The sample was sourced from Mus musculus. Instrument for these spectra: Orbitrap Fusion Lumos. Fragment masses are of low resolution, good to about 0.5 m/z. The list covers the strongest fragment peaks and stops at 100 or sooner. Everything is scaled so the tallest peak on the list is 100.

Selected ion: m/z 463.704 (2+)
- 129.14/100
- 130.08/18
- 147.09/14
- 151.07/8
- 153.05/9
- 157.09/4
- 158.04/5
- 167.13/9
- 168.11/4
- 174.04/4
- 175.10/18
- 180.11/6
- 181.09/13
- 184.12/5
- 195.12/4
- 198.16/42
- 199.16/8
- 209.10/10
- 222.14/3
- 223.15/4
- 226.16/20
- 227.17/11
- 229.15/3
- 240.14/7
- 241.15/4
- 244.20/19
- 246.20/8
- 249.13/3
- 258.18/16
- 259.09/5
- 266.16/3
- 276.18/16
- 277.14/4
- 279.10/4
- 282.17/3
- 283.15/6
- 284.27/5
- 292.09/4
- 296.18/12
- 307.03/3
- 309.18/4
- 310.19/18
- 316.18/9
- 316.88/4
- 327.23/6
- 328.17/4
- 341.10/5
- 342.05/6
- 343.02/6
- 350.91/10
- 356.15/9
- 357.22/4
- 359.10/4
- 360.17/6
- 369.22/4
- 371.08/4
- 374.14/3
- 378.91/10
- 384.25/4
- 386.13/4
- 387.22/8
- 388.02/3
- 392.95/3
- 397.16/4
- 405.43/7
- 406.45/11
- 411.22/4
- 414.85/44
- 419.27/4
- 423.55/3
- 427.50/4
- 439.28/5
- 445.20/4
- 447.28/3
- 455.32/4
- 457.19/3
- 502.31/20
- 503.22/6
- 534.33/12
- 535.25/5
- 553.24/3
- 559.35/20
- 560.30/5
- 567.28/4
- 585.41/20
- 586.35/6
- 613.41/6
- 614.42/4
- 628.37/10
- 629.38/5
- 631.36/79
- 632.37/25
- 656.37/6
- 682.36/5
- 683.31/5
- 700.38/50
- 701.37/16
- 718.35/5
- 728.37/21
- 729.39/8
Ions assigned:
y1-18	129.14
y6	631.36
y7-98	700.38
precursor-98(2+)	414.85
b2-98	198.16
y6 iso1	632.37
y7-98 iso1	701.37
y1	147.09
y5	534.33
b2	296.18
y4	406.45
y7-98(2+)	350.91
y6(2+)	316.18
b7-98	682.36
y5 iso1	535.25
b2-17	279.10
Plausible peptides:
  QS[Phospho]PKDSGK, highly likely, 95%
Protein match: E3 ubiquitin-protein ligase TRIM56 (Trim56, Q80VI1); Protein positions: 375-382; Organism: Mus musculus; Measured neutral mass: 925.393 Da; Order taken from the database: Q1-S2, D5-G7